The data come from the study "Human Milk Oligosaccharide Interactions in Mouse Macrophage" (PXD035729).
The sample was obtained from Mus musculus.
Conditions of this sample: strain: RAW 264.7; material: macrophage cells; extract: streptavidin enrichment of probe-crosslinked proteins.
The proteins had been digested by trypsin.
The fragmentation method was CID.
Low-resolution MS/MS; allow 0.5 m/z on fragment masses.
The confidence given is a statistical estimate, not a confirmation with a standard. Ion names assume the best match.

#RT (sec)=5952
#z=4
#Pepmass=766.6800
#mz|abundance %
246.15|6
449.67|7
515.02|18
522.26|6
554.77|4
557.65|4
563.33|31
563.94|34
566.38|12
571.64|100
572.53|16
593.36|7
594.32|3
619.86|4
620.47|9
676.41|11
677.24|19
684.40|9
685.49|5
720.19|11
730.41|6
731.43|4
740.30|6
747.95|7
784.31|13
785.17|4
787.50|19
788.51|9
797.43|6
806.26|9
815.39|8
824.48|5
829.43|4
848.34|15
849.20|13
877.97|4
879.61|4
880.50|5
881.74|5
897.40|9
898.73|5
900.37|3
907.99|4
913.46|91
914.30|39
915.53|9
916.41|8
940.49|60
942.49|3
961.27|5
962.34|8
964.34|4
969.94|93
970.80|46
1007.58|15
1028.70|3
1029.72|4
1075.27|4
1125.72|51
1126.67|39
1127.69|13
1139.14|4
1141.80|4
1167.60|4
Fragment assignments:
y2 246.15
b6(2+) or y9(2+) 515.02
y4 522.26
y10(2+) 563.33
b7(2+) or y15(3+) 571.64
y5 593.36
y5 M+1 594.32
b9(2+) 676.41
y12(2+) 684.40
b10(2+) 720.19
y6 730.41
b11(2+) 784.31
y7 787.50
y7 M+1 788.51
y8-18 or b21(3+) 897.40
y16(2+) or b13(2+) 913.46
b22(3+) 940.49
b14(2+) 969.94
b16(2+) 1075.27
y10 1125.72
y10 M+1 1126.67
b17(2+) 1139.14
b7 1141.80
b18(2+) 1167.60
Leading candidate: (tmt)-IAAGEK(tmt)IPLSQ(deam)EEIPLQGHAFEAR
Certainty: 60%
Alternative assignments: (tmt)-IAAGEK(tmt)IPLSQEEIPLQGHAFEAR at M+1 (10%); (tmt)-IAAGEK(tmt)IPLSQEEIPLQ(deam)GHAFEAR (10%)
Neutral mass: 3062.691 Da